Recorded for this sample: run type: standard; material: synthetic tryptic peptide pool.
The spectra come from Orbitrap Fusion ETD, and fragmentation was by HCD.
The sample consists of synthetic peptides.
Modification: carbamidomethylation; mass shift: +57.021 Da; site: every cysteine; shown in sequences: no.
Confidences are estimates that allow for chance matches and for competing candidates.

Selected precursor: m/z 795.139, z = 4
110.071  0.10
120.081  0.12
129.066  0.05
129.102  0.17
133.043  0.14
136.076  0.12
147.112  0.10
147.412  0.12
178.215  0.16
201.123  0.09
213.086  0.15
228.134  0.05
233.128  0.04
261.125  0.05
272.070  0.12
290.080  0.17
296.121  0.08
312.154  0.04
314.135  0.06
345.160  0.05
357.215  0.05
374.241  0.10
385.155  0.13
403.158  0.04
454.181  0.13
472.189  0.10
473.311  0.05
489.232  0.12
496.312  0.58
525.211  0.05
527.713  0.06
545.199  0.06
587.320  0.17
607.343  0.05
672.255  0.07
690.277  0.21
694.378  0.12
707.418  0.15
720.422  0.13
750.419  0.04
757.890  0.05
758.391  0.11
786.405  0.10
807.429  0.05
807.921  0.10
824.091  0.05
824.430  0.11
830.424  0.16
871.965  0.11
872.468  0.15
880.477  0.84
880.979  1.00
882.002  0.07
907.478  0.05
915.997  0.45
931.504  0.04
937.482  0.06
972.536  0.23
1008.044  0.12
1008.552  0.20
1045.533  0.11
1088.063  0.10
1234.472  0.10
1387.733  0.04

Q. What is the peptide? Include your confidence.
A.
1. ECLSAEPDTCALAPYLDLLNHSPHVQVK [99%]

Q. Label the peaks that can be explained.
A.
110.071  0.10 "immonium H"
120.081  0.12 "unknown"
129.066  0.05 "unknown"
129.102  0.17 "y1-H2O"
133.043  0.14 "immonium C(cam)"
136.076  0.12 "immonium Y"
147.112  0.10 "y1"
147.412  0.12 "unknown"
178.215  0.16 "unknown"
201.123  0.09 "internal LS"
213.086  0.15 "internal PD"
228.134  0.05 "internal LN"
233.128  0.04 "internal PY-CO"
261.125  0.05 "internal PY"
272.070  0.12 "b2-H2O"
290.080  0.17 "b2"
296.121  0.08 "internal PDT-H2O"
312.154  0.04 "unknown"
314.135  0.06 "internal PDT"
345.160  0.05 "internal CAL"
357.215  0.05 "y3-NH3"
374.241  0.10 "y3"
385.155  0.13 "b3-H2O"
403.158  0.04 "b3"
454.181  0.13 "unknown"
472.189  0.10 "b4-H2O"
473.311  0.05 "y4"
489.232  0.12 "internal PYLD"
496.312  0.58 "unknown"
525.211  0.05 "unknown"
527.713  0.06 "unknown"
545.199  0.06 "internal PDTCA"
587.320  0.17 "y15+++"
607.343  0.05 "unknown"
672.255  0.07 "b6-H2O"
690.277  0.21 "b6"
694.378  0.12 "unknown"
707.418  0.15 "y6"
720.422  0.13 "unknown"
750.419  0.04 "y13++"
757.890  0.05 "unknown"
758.391  0.11 "unknown"
786.405  0.10 "unknown"
807.429  0.05 "unknown"
807.921  0.10 "unknown"
824.091  0.05 "unknown"
824.430  0.11 "unknown"
830.424  0.16 "unknown"
871.965  0.11 "y15-NH3++"
872.468  0.15 "y15-NH3++ M+1"
880.477  0.84 "y15++"
880.979  1.00 "y15++ M+1"
882.002  0.07 "unknown"
907.478  0.05 "y16-NH3++"
915.997  0.45 "y16++"
931.504  0.04 "y8"
937.482  0.06 "unknown"
972.536  0.23 "y17++"
1008.044  0.12 "y18++"
1008.552  0.20 "y18++ M+1"
1045.533  0.11 "unknown"
1088.063  0.10 "y19++"
1234.472  0.10 "b11"
1387.733  0.04 "unknown"

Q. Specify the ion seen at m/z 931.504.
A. The peak at m/z 931.504 is the ion y8, which here means the last 8 residues (HSPHVQVK), charge 1+.

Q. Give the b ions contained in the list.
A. b2, b3, b6 and b11.